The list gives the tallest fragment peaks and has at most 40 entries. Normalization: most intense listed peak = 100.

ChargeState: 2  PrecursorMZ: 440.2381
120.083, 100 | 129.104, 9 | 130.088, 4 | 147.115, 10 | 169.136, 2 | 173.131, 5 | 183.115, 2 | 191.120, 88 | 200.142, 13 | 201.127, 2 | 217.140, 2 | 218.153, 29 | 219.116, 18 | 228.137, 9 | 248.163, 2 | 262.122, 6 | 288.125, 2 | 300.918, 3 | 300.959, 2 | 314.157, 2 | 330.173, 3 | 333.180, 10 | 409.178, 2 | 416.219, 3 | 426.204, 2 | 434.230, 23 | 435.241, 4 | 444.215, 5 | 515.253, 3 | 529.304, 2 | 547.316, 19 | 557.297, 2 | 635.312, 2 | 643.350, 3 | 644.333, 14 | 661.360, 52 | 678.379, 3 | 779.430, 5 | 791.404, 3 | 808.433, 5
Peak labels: immonium F (120.083), y1-H2O (129.104), y1-NH3 (130.088), y1 (147.115), a2 (191.120), y2-H2O (200.142), y2-NH3 (201.127), y2 (218.153), b2 (219.116), internal-NL (228.137), internal-FN (262.122), internal-TDA (288.125), y3 (333.180), y4-H2O (416.219), y4 (434.230), internal-NLTD (444.215), y5-H2O (529.304), y5 (547.316), y6-H2O (643.350), y6-NH3 (644.333), y6 (661.360), y7-NH3 (791.404), y7 (808.433)
Best match: AFNLTDAK (99%)
Mods: none
Elemental formula: C39H62N10O13
Mass error: +13.5 ppm

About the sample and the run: Sample conditions: material: bacterial cells; medium: meat simulation medium; time: exponential growth phase. Proteins were proteolysed with trypsin. Peptides were fragmented with HCD and the spectra were recorded on Q Exactive HF-X.